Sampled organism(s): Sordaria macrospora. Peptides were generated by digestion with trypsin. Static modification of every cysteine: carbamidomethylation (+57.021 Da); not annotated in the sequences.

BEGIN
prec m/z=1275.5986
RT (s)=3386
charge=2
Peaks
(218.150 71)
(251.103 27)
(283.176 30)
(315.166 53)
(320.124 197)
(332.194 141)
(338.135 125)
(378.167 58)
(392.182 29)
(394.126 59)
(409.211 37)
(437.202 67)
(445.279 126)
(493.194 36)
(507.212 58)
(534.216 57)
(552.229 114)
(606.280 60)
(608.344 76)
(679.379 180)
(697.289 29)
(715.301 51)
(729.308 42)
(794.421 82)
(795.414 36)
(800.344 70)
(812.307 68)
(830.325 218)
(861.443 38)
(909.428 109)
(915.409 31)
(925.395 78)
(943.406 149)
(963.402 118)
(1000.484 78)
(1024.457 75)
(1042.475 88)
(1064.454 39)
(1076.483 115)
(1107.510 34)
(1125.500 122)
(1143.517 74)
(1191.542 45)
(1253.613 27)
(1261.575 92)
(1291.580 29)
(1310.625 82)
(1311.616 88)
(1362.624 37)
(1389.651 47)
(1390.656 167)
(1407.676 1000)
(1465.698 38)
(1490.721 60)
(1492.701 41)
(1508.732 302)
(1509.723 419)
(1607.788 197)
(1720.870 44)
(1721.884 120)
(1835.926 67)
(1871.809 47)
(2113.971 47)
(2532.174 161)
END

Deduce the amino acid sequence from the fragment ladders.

Precursor (2+) at m/z 1275.5986: neutral mass 2549.183 Da.

From a start of water plus a proton (19.018), the y ions read from the C-terminal end:
y2 218.150: +199.132 = a gap that fits A + K (order open)
y3 332.194: +114.044 = N
y4 445.279: +113.085 = L/I
y5 608.344: +163.065 = Y
y6 679.379: +71.035 = A
y8 909.428: +230.049 = a mass that would fit D + D
y9 1024.457: +115.029 = D
y10 1125.500: +101.043 = T
y11 1253.613: +128.113 = K
y12 1310.625: +57.012 = G
y13 1407.676: +97.051 = P
y14 1508.732: +101.056 = T
y15 1607.788: +99.056 = V
y16 1720.870: +113.082 = L/I
y? 2113.971: +393.101 = a gap, left open
Between the last y ion and the whole peptide (MH+): 436.22 = a gap, left open

b series read N-terminus first; origin at a proton (1.007):
b? 338.135: +337.128 = a gap, left open
b? 437.202: +99.067 = V
b? 552.229: +115.027 = D
b? 715.301: +163.072 = Y
b? 830.325: +115.024 = D
b? 943.406: +113.081 = L/I
b? 1042.475: +99.069 = V
b? 1143.517: +101.042 = T
b? 1871.809: +728.292 = a gap, left open

Combined: {337.128}VDYDLVTPGKTD{230.049}AYLN{199.132}. These steps give only the mass of each gap. L = Leu or Ile.

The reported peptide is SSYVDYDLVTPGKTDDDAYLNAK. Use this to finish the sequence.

SSY weighs 337.127, for the gap of 337.128.
DD weighs 230.054, for the gap of 230.049.
AK weighs 199.132, for the gap of 199.132.
The whole peptide comes to 2549.181 Da, against 2549.183 measured.

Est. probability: 0.99
Assigned peaks: y2 at 218.150, internal-SY at 251.103, internal-PGK at 283.176, y3-NH3 at 315.166, b3-H2O at 320.124, y3 at 332.194, b3 at 338.135, internal-YVD at 378.167, internal-YDL at 392.182, internal-DYD at 394.126, a4 at 409.211, b4 at 437.202, y4 at 445.279, internal-VDYD at 493.194, internal-DYDL at 507.212, b5-H2O at 534.216, b5 at 552.229, y5 at 608.344, y6 at 679.379, b6-H2O at 697.289, b6 at 715.301, b7-H2O at 812.307, b7 at 830.325, y8 at 909.428, a8 at 915.409, b8-H2O at 925.395, b8 at 943.406, b18-NH3 2+ at 963.402, y9 at 1024.457, b9 at 1042.475, y10-H2O at 1107.510, y10 at 1125.500, b10 at 1143.517, y11 at 1253.613, y12 at 1310.625, y13-H2O at 1389.651, y13-NH3 at 1390.656, y13 at 1407.676, y14-H2O at 1490.721, y14 at 1508.732, b14-NH3 at 1509.723, y15 at 1607.788, y16 at 1720.870, y17 at 1835.926, b17 at 1871.809, y19 at 2113.971